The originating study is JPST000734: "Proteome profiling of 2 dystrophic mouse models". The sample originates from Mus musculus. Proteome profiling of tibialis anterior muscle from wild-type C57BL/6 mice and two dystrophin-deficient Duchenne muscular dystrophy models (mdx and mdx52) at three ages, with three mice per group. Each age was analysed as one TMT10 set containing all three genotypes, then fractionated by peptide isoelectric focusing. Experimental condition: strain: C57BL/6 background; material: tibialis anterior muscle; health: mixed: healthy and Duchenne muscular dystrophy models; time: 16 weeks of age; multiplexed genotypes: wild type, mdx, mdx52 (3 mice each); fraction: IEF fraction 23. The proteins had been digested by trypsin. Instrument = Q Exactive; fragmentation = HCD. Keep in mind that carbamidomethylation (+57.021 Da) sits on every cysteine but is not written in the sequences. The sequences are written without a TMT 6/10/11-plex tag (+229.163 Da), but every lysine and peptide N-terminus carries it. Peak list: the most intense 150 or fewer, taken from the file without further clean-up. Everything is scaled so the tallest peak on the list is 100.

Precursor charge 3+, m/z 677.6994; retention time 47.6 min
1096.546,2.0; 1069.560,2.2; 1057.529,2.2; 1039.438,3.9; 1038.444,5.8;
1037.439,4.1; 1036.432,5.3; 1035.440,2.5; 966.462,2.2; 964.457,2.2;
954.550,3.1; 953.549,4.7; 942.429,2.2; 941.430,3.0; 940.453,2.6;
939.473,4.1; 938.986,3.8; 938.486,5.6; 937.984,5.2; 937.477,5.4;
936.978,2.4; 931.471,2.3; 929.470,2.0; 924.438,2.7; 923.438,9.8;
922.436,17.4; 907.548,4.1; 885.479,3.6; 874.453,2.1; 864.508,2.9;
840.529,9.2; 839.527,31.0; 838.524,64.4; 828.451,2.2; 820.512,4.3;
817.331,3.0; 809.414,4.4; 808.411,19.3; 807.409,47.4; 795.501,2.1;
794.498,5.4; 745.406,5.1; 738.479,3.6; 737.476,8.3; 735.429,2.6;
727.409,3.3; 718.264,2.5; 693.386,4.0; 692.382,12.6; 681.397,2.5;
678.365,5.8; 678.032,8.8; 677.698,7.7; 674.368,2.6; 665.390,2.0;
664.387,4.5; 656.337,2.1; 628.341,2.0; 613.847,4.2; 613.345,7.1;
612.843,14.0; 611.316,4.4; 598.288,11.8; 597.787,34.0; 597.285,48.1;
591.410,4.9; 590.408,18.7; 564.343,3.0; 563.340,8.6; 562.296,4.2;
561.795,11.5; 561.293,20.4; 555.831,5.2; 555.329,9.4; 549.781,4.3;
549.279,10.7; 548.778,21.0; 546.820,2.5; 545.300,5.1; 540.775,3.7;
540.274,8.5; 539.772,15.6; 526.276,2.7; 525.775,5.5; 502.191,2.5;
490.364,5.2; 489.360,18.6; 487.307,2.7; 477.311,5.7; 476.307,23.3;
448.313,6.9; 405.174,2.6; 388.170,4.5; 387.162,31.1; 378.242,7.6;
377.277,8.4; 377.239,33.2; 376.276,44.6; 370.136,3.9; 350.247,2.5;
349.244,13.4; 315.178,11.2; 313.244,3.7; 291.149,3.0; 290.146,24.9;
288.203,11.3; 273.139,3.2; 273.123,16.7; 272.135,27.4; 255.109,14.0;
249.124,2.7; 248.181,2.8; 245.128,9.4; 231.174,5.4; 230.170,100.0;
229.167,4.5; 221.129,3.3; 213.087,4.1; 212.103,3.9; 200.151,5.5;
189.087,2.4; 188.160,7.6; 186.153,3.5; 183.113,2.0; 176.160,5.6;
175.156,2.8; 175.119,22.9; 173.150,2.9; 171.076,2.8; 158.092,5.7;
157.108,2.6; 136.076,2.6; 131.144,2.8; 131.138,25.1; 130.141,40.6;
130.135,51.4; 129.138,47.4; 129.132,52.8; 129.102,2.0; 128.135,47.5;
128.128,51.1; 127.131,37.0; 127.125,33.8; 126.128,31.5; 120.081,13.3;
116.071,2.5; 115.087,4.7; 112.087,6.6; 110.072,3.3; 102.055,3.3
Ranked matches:
* FVSEDDRN[Deamidated]TFTLK - 99%
PTMs: deamidation on N8
Monoisotopic mass: 2030.0726 Da
Share of listed intensity explained: 76%
Source protein: Heat shock 70 kDa protein 4 (Hspa4, Q61316)
Location: 640-652
Residues whose order the peaks leave open: none
Labelled peaks: 102.055 (imm(E)), 112.087 (imm(R-NH3)), 120.081 (imm(F)), 126.128 (reporter ion), 127.125 (reporter ion), 127.131 (reporter ion), 128.128 (reporter ion), 128.135 (reporter ion), 129.132 (reporter ion), 129.138 (reporter ion), 130.135 (reporter ion), 130.141 (reporter ion), 131.138 (reporter ion), 131.144 (reporter ion), 221.129 (int TF-CO), 230.170 (cleaved tag), 231.174 (cleaved tag M+1), 249.124 (int TF), 272.135 (int DR), 273.139 (int DR M+1), 349.244 (a1), 350.247 (a1 M+1), 376.276 (y1), 377.239 (b1), 377.277 (y1 M+1), 378.242 (b1 M+1), 387.162 (int DDR), 388.170 (int DDR M+1), 448.313 (a2), 476.307 (b2), 477.311 (b2 M+1), 489.360 (y2), 490.364 (y2 M+1), 502.191 (int DDRN[Deamidated]), 539.772 (b7²⁺), 540.274 (b7²⁺ M+1), 540.775 (b7²⁺ M+2), 546.820 (y7-NH3²⁺), 555.329 (y7²⁺), 555.831 (y7²⁺ M+1), 563.340 (b3), 564.343 (b3 M+1), 590.408 (y3), 591.410 (y3 M+1), 597.285 (b8²⁺), 597.787 (b8²⁺ M+1), 598.288 (b8²⁺ M+2), 612.843 (y8²⁺), 613.345 (y8²⁺ M+1), 613.847 (y8²⁺ M+2), 664.387 (a4), 665.390 (a4 M+1), 674.368 (b4-H2O), 677.698 (p³⁺), 678.032 (p³⁺ M+1), 678.365 (p³⁺ M+2), 692.382 (b4), 693.386 (b4 M+1), 737.476 (y4), 738.479 (y4 M+1), 807.409 (b5), 808.411 (b5 M+1), 809.414 (b5 M+2), 820.512 (y5-H2O), 838.524 (y5), 839.527 (y5 M+1), 840.529 (y5 M+2), 922.436 (b6), 923.438 (b6 M+1), 924.438 (b6 M+2), 953.549 (y6), 954.550 (y6 M+1)